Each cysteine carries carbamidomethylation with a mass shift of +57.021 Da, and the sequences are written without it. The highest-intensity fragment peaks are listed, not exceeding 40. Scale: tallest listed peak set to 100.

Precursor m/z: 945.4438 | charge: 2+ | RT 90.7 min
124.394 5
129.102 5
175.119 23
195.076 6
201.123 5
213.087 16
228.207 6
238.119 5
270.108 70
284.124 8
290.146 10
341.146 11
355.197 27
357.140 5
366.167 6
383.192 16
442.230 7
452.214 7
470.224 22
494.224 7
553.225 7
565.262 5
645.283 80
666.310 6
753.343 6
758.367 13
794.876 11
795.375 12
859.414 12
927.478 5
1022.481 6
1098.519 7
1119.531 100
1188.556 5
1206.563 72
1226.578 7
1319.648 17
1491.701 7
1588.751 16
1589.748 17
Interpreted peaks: y1 at 175.119; int. IS at 201.123; b2-H2O at 213.087; int. PGD at 270.108; b3-H2O at 284.124; y2 at 290.146; int. APGD at 341.146; int. PGDI at 383.192; int. PGDIS at 470.224; b6-H2O at 553.225; y5 at 645.283; b7-H2O at 666.310; b8-H2O at 753.343; y6 at 758.367; y14++ at 794.876; y14++ isotope at 795.375; y7 at 859.414; y8 at 1022.481; y9 at 1119.531; y10-H2O at 1188.556; y10 at 1206.563; y11 at 1319.648; y13 at 1491.701; y14 at 1588.751; y14 isotope at 1589.748
Proposed sequence: ETAPGDISPYTIPEEDR, confident, 99%
Modified residues: none | Monoisotopic mass: 1888.8691 Da | Precursor mass error: +2.1 ppm | Matched intensity: 84% | Bonds covered: 11 of 16 | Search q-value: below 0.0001 | Protein match: Importin-7 (IPO7, O95373) | Residues: 72-88 | Taxon: Homo sapiens | Observed mass: 1888.873 Da

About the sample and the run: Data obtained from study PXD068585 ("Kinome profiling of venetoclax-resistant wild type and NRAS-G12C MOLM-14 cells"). Organism of origin: Homo sapiens. The sample: strain: MOLM-14; material: cells; genotype: NRAS G12C; extract: multiplexed kinase inhibitor bead enrichment. Proteolysis was carried out with trypsin. Acquired on Q Exactive HF with HCD.